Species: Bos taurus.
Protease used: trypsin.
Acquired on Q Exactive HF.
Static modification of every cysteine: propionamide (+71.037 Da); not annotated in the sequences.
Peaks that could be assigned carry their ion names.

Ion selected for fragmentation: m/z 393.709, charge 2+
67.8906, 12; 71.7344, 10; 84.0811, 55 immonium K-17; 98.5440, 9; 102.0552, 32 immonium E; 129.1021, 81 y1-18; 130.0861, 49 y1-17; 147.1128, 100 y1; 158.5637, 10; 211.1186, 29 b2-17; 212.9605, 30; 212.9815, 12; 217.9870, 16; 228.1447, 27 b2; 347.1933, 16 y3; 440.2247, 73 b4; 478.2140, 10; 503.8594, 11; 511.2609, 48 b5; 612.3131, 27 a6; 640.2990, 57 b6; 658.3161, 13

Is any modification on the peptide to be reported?
The answer is no.

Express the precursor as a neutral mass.
Subtract 1.00728 from the m/z and multiply the result by 2: 785.403 Da.

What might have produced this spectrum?
ARPDAEK
How sure: 95%
Also possible: none close

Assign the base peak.
The peak at m/z 147.1128 is the ion y1, which here means the last residue (K), charge 1+.